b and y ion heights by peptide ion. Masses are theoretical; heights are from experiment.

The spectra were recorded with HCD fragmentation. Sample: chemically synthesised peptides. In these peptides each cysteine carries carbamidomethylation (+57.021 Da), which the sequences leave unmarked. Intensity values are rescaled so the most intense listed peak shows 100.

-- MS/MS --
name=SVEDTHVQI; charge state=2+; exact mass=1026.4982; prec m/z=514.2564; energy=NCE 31
MZ|Height %|label
132.102|12.0|y1
187.108|81.0|b2
260.160|5.0|y2
316.150|4.0|b3
359.229|5.0|y3
470.740|2.0|y8 2+
496.288|17.0|y4
597.336|29.0|y5
669.284|7.0|b6
712.362|25.0|y6
768.352|7.0|b7
841.405|100.0|y7
896.411|6.0|b8
940.473|2.0|y8

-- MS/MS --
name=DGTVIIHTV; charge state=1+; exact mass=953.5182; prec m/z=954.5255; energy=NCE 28
MZ|Height %|label
274.103|11.0|b3
356.193|100.0|y3
373.172|43.0|b4
469.277|35.0|y4
486.256|58.0|b5
582.361|14.0|y5
599.340|19.0|b6
736.399|64.0|b7
837.446|49.0|b8
839.499|15.0|y8

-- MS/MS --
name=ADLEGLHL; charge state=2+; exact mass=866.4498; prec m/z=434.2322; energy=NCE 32
MZ|Height %|label
132.102|7.0|y1
187.071|32.0|b2
269.161|100.0|y2
300.155|12.0|b3
341.200|2.0|y6 2+
382.245|8.0|y3
439.266|43.0|y4
568.309|47.0|y5
681.393|32.0|y6
796.420|16.0|y7

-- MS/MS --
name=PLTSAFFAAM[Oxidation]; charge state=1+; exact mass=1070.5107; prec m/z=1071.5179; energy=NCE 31
MZ|Height %|label
166.053|31.6|y1
211.144|49.0|b2
237.090|49.0|y2
308.127|34.7|y3
312.192|100.0|b3
399.224|36.7|b4
455.196|34.7|y4
470.261|83.7|b5
602.264|23.5|y5
617.329|92.9|b6
673.301|3.1|y6
760.333|2.0|y7
764.398|35.7|b7
835.435|34.7|b8
906.472|16.3|b9

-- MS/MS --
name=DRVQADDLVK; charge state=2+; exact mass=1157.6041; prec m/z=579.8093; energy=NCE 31
MZ|Height %|label
147.113|53.0|y1
246.181|24.0|y2
272.135|3.0|b2
343.167|2.0|b6 2+
359.265|17.0|y3
371.204|2.0|b3
400.680|9.0|b7 2+
457.222|3.0|b8 2+
474.292|15.0|y4
499.262|5.0|b4
522.296|34.0|y9 2+
570.299|6.0|b5
589.319|1.0|y5
660.356|4.0|y6
685.326|29.0|b6
788.415|4.0|y7
800.353|100.0|b7
887.483|5.0|y8
913.437|90.0|b8
1012.506|60.0|b9

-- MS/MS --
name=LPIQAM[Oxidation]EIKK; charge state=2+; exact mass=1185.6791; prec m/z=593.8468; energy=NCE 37
MZ|Height %|label
147.113|34.0|y1
211.144|100.0|b2
275.208|39.0|y2
324.228|8.0|b3
388.292|17.0|y3
432.236|6.0|y7 2+
452.287|9.0|b4
488.778|11.0|y8 2+
517.334|10.0|y4
523.324|7.0|b5
537.305|61.0|y9 2+
664.370|12.0|y5
670.359|5.0|b6
735.407|55.0|y6
863.466|67.0|y7
976.550|41.0|y8
1073.602|12.0|y9

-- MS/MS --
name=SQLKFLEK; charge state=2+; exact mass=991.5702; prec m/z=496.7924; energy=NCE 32
MZ|Height %|label
147.113|39.0|y1
216.098|100.0|b2
276.155|16.0|y2
329.182|16.0|b3
389.239|26.0|y3
453.276|4.0|y7 2+
457.277|5.0|b4
536.308|40.0|y4
604.345|13.0|b5
664.403|44.0|y5
717.429|11.0|b6
777.487|74.0|y6
846.472|7.0|b7

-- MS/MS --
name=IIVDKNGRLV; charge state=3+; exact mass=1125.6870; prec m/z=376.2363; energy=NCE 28
MZ|Height %|label
118.086|2.0|y1
227.175|10.0|b2
231.170|1.0|y2
343.719|39.0|y6 2+
387.271|1.0|y3
401.233|63.0|y7 2+
444.293|19.0|y4
448.769|2.0|b8 2+
450.767|100.0|y8 2+
507.309|70.0|y9 2+
558.336|52.0|y5
686.431|22.0|y6
801.458|41.0|y7
900.526|4.0|y8

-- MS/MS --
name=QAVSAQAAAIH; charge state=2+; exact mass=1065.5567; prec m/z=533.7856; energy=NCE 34
MZ|Height %|label
156.077|100.0|y1
200.103|39.0|b2
269.161|29.0|y2
299.171|20.0|b3
305.669|3.0|y6 2+
340.198|18.0|y3
341.188|4.0|y7 2+
386.203|2.0|b4
411.235|15.0|y4
457.241|2.0|b5
482.272|17.0|y5
610.331|8.0|y6
681.368|9.0|y7
768.400|18.0|y8
867.468|8.0|y9
938.505|2.0|y10

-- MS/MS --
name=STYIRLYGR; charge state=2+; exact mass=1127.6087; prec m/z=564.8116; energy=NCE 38
MZ|Height %|label
175.119|74.6|y1
189.087|49.2|b2
232.140|28.4|y2
332.698|6.0|y5 2+
352.150|25.4|b3
389.240|14.9|y6 2+
395.204|46.3|y3
465.234|7.5|b4
470.772|17.9|y7 2+
508.288|100.0|y4
521.296|11.9|y8 2+
621.336|43.3|b5
664.389|9.0|y5
734.420|14.9|b6
777.473|4.5|y6
897.483|14.9|b7
940.536|4.5|y7
954.504|28.4|b8

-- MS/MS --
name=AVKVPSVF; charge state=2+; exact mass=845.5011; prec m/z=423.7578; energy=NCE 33
MZ|Height %|label
166.086|100.0|y1
171.113|8.0|b2
248.168|1.0|b5 2+
265.155|9.0|y2
299.208|11.0|b3
398.276|53.0|b4
449.239|25.0|y4
495.329|2.0|b5
548.308|2.0|y5
582.361|30.0|b6
676.403|11.0|y6
681.429|7.0|b7

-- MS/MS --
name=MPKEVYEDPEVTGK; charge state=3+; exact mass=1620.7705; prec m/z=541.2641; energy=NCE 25
MZ|Height %|label
147.113|2.0|y1
204.134|5.0|y2
229.101|2.0|b2
293.157|2.0|b5 2+
305.182|14.0|y3
315.676|83.0|y6 2+
373.190|16.0|y7 2+
374.689|7.0|b6 2+
404.250|12.0|y4
437.711|1.0|y8 2+
439.210|13.0|b7 2+
486.238|3.0|b4
496.723|48.0|b8 2+
519.243|3.0|y9 2+
533.293|12.0|y5
545.250|2.0|b9 2+
585.307|16.0|b5
609.771|3.0|b10 2+
630.346|99.0|y6
659.305|1.0|b11 2+
697.346|9.0|y12 2+
709.829|1.0|b12 2+
745.373|38.0|y7
745.872|100.0|y13 2+
748.370|13.0|b6
874.415|21.0|y8
877.412|10.0|b7
992.439|23.0|b8
1037.479|5.0|y9
1136.547|2.0|y10
1218.535|1.0|b10
1265.590|4.0|y11